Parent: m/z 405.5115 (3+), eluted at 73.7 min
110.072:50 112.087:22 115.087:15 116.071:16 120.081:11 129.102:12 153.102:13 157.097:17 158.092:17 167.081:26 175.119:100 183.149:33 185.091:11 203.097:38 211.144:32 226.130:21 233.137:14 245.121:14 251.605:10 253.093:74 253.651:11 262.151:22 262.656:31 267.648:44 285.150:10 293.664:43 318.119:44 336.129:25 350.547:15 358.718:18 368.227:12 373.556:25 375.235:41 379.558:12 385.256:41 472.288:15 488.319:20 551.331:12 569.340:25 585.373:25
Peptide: HDT[Phospho]PDPSPLR
ID confidence: 99%
Mods: phosphorylation on T3 | Intensity explained: 38% | Backbone bonds with an ion: 5 of 9 | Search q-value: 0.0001 | Source protein: BUD13 homolog (BUD13, Q9BRD0) | Protein positions: 157-166 | Organism: Homo sapiens | Precursor neutral mass: 1213.513 Da | Order taken from the database: H1-D2, T3-D5, P8-L9
Fragment ions: [(110.072, "H immonium"), (112.087, "R-NH3 immonium"), (158.092, "y1-NH3"), (175.119, "y1"), (253.093, "b2"), (336.129, "b3-H3PO4"), (368.227, "y3-NH3"), (385.256, "y3"), (472.288, "y4"), (551.331, "y5-H2O"), (569.340, "y5")]

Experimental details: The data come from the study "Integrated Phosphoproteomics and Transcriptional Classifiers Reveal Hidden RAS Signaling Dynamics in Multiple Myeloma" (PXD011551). The material is from Homo sapiens. Phosphoproteomics of human multiple myeloma cell lines to study RAS-related signaling. Here two lines, MM.1S and AMO-1, are profiled in three biological replicates each, label-free. Experimental condition: health: multiple myeloma; strain: MM.1S; extract: phosphopeptide enrichment (Fe3+-IMAC). Peptides were produced with trypsin as the protease. Setup: Q Exactive Plus, HCD.